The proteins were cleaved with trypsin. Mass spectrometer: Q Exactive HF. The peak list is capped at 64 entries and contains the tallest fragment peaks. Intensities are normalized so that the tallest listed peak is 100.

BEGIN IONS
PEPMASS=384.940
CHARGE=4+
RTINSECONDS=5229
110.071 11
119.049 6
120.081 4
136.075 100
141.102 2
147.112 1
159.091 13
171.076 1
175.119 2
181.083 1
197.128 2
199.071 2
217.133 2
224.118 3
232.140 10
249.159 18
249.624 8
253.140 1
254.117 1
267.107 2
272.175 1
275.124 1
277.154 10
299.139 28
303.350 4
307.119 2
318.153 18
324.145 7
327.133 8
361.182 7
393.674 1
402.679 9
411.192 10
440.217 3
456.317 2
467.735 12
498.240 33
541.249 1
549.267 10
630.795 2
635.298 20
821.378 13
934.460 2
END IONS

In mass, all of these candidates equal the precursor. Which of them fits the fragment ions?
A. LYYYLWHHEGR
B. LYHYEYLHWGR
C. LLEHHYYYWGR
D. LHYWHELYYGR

The answer is A. Totals of matched b and y ions: 15 for A, 4 for B, 2 for C and 2 for D.

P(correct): 99%
Peaks accounted for:
immonium H 110.071
immonium Y 136.075
immonium W 159.091
y1 175.119
y2 232.140
a2 249.159
y4²⁺ 249.624
int. HE 267.107
int. HH 275.124
b2 277.154
int. YY-CO 299.139
y5²⁺ 318.153
int. WH 324.145
int. YY 327.133
y3 361.182
y6-NH3²⁺ 402.679
y6²⁺ 411.192
b3 440.217
y7²⁺ 467.735
y4 498.240
y8²⁺ 549.267
y9²⁺ 630.795
y5 635.298
y6 821.378
y7 934.460